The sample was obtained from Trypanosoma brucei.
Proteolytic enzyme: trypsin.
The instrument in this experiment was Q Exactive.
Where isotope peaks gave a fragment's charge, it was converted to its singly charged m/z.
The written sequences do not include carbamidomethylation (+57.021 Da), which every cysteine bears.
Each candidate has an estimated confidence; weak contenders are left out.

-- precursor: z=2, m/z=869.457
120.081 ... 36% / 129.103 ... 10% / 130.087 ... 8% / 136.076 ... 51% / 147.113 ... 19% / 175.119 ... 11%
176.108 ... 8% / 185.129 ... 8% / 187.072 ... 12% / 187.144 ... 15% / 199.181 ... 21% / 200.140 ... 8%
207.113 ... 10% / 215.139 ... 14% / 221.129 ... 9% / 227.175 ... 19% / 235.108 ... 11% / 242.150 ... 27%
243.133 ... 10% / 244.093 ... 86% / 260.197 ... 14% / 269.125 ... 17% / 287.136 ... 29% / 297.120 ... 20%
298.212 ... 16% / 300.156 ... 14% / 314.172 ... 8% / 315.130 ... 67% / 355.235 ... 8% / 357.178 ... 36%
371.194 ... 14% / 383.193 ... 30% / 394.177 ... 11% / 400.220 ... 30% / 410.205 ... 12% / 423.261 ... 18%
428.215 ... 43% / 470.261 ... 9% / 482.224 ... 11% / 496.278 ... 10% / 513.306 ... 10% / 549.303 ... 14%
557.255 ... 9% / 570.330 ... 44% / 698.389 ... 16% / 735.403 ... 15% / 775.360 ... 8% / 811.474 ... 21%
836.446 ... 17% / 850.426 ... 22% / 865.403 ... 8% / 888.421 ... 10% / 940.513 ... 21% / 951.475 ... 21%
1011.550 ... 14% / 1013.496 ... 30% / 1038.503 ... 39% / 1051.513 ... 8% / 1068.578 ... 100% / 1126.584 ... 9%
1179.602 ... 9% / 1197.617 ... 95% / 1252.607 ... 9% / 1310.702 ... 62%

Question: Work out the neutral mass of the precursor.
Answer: Evaluating 2 × (m/z − 1.00728) gives 1736.899 Da.

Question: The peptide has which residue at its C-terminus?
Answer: Lysine, K.

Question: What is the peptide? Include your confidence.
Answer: ADGALLEGAELQFYLK
Est. probability: 0.99

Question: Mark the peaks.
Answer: y9 at 1068.578 | y10 at 1197.617 | b3 at 244.093 | b4 at 315.130 | y11 at 1310.702 | Imm-Y at 136.076 | y4 at 570.330 | b5 at 428.215 | Imm-F at 120.081 | int DGAL at 357.178 | a5 at 400.220 | a4 at 287.136 | int LQ at 242.150 | y6 at 811.474 | int LL-CO at 199.181 | y7 at 940.513 | b4-H2O at 297.120 | y1 at 147.113 | int LL at 227.175 | y3 at 423.261 | y5 at 698.389 | int ALL at 298.212 | int LE-CO at 215.139 | int ELQ at 371.194 | y2 at 260.197 | y8 at 1011.550 | int LEG at 300.156 | b5-H2O at 410.205 | b2 at 187.072 | y1-H2O at 129.103 | int LE at 243.133 | y10-H2O at 1179.602 | y1-NH3 at 130.087 | int GALL at 355.235 | int AEL at 314.172 | int AL at 185.129

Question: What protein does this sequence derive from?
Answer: 40S ribosomal protein S8 (Tb08.11J15.560, Q57YL6), residues 198 to 213.

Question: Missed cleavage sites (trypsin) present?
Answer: Zero.

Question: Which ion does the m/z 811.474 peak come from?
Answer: Assignment for m/z 811.474: y6, i.e. the last 6 residues (LQFYLK), charge 1+.